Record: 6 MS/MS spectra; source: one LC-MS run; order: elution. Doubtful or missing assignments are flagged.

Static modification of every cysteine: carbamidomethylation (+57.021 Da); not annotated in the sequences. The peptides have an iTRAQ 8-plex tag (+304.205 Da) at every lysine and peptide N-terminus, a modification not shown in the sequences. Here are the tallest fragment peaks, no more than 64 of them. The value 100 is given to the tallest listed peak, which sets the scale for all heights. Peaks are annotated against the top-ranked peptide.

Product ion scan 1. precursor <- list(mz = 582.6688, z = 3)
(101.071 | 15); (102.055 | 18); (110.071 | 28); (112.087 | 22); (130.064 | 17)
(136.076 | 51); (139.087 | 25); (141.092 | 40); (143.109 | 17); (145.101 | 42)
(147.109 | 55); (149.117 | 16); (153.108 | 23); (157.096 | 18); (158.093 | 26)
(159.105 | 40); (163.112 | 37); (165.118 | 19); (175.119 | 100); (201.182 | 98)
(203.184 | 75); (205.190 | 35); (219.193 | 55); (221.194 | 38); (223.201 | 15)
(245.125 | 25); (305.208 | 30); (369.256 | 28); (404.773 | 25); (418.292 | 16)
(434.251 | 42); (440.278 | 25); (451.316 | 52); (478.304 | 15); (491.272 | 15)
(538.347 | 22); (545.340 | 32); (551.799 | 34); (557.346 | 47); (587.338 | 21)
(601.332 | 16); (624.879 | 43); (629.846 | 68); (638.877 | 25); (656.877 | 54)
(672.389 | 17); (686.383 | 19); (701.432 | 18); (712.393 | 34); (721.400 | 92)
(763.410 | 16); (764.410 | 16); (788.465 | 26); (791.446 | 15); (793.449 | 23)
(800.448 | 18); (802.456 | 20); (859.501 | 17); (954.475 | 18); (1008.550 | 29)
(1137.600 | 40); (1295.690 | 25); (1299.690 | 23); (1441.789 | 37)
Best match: no peptide assigned

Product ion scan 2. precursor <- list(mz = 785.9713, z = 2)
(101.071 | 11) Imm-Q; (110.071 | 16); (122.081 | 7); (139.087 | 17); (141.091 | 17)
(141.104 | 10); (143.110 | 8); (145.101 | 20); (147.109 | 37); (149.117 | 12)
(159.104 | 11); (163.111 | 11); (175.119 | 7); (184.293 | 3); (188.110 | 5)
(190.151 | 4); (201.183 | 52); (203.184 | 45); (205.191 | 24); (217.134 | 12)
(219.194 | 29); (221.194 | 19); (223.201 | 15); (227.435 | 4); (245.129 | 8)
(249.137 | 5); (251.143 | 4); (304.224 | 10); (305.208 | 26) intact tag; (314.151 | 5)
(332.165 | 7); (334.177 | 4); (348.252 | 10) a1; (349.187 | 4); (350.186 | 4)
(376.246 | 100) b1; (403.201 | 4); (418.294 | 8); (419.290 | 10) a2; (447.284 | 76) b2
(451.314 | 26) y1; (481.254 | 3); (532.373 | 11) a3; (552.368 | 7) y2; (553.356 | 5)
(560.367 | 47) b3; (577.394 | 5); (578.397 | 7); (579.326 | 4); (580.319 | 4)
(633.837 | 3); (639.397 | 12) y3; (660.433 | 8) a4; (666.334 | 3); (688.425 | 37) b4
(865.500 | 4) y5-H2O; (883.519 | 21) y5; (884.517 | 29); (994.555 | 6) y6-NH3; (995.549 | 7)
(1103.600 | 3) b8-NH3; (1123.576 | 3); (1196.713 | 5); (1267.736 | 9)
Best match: AALQPFSTK (confidence 90%)
Mods: only the fixed ones
Elemental formula: C58[13C]14H119N17[15N]2O19
Theoretical neutral mass: 1569.9340 Da
Precursor error: -3.8 ppm
Intensity explained: 44%
Bonds covered: 7 of 8
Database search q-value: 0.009

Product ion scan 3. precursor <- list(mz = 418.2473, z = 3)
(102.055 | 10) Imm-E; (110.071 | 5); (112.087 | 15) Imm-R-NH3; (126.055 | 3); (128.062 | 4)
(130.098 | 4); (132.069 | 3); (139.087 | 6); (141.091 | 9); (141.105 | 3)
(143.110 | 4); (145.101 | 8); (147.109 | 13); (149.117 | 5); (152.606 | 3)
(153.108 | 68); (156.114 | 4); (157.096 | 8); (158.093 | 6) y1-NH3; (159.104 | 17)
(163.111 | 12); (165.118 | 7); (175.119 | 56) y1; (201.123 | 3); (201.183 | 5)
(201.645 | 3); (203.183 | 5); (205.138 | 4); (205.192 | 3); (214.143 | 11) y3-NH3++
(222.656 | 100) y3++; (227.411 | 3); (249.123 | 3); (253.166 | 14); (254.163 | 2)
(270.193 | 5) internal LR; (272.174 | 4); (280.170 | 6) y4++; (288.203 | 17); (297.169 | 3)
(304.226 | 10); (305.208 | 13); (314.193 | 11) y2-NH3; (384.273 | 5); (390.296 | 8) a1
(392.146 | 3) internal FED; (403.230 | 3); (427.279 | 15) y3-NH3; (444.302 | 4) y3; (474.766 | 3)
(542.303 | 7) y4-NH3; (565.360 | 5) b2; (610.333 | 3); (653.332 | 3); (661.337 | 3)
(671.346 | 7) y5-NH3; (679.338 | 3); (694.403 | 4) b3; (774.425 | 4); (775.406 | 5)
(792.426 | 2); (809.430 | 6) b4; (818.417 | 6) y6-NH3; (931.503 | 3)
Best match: LFEDLRR (confidence 35%); or something unlisted (confidence 65%)

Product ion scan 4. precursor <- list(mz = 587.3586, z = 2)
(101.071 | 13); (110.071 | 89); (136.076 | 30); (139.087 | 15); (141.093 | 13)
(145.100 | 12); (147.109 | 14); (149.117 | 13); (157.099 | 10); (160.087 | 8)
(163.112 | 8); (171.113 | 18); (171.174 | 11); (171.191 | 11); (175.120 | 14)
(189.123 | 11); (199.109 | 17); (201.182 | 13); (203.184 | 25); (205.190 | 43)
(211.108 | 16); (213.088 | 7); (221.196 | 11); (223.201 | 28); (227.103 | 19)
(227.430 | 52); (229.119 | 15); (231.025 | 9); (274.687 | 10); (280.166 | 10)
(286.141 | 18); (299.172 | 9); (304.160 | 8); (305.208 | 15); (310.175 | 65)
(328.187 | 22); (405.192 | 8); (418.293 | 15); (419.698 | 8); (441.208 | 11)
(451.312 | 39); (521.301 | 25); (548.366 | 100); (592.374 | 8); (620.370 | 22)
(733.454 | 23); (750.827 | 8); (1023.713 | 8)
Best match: none found

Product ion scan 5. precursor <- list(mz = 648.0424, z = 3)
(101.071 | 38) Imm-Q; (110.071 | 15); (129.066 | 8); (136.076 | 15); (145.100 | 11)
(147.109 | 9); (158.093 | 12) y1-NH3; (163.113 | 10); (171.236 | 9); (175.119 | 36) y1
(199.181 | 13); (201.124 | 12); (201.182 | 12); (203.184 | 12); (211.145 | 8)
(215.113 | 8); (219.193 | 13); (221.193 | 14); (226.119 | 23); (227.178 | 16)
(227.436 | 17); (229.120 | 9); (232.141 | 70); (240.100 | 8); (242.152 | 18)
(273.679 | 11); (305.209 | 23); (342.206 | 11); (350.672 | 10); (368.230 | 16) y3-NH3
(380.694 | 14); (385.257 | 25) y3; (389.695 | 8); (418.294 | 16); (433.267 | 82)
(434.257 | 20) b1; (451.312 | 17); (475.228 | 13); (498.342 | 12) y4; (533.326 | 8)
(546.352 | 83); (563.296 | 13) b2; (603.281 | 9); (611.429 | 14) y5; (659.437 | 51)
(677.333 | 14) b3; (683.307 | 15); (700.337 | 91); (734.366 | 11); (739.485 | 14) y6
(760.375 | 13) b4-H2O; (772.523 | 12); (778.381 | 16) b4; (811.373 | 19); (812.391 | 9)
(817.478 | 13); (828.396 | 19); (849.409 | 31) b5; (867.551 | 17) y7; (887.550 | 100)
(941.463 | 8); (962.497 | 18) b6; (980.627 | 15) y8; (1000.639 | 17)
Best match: EENTAILQQLLPLR (confidence 99%)
Mods: only the fixed ones
Elemental formula: C79[13C]7H148N23[15N]O26
Theoretical neutral mass: 1941.1202 Da
Precursor error: -7.6 ppm
Intensity explained: 24%
Bonds covered: 12 of 13
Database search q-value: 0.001

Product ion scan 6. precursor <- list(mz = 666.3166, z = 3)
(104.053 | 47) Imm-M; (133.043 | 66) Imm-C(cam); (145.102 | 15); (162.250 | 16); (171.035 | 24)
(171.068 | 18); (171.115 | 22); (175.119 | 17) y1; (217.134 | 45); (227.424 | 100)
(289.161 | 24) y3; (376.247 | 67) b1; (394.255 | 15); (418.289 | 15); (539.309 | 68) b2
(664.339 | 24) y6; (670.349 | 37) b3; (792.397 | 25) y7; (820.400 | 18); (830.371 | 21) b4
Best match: AYMCPFMQFVEGGR (confidence 98%)
Mods: only the fixed ones
Elemental formula: C82[13C]7H133N22[15N]O23S3
Theoretical neutral mass: 1995.9312 Da
Precursor error: -1.6 ppm
Intensity explained: 58%
Bonds covered: 8 of 13
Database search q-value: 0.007

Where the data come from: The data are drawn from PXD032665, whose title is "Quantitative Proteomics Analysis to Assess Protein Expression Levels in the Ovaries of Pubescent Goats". Species: Capra hircus. Sample details: strain: Anhui white goat; material: ovary; itraq mix: prepubertal and pubertal ovaries. Protein digestion was performed with trypsin. The spectra were recorded on Q Exactive HF.